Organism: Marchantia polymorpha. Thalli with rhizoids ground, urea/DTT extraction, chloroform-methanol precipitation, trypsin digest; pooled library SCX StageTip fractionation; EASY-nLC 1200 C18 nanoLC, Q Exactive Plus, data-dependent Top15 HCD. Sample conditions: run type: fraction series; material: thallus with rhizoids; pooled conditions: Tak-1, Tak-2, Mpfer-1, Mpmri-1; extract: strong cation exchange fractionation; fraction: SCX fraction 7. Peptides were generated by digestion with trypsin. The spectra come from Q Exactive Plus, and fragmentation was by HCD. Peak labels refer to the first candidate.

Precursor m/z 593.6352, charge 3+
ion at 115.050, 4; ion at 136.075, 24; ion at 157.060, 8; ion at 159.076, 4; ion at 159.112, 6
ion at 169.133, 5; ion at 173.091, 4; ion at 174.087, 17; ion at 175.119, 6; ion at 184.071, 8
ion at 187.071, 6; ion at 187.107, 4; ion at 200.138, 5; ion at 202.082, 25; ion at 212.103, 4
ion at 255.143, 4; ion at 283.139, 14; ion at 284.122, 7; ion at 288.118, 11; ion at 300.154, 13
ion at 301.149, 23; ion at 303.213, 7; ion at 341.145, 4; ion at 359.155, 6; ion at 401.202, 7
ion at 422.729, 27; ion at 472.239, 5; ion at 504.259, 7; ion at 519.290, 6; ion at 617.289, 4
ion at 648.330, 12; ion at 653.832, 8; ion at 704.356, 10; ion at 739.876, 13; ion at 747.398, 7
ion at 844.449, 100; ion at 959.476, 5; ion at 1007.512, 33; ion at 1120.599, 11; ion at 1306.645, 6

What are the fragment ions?
- 175.119: y1 +R
- 303.213: y2 +K
- 519.290: y4 +SE
- 648.330: y5 +E
- 747.398: y6 +V
- 844.449: y7 +P
- 422.729: y7(2+)
- 1007.512: y8 +Y
- 504.259: y8(2+)
- 1120.599: y9 +L
- 653.832: y11(2+) +GE
- 704.356: y12(2+) +T
- 739.876: y13(2+) +A
- 202.082: b2 +NS
- 301.149: b3 +V
- 184.071: b2-H2O
- 283.139: b3-H2O
- 284.122: b3-NH3
- 174.087: a2
- 159.076: int. TG
- 159.112: int. SV-CO
- 173.091: int. AT
- 187.071: int. GE
- 187.107: int. SV
- 288.118: int. TGE
- 300.154: int. GEL
- 359.155: int. ATGE
- 401.202: int. TGEL
- 136.075: imm Y

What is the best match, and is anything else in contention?
NSVATGELYPVESEKR
How sure: secure, 99%
Other candidates: n/a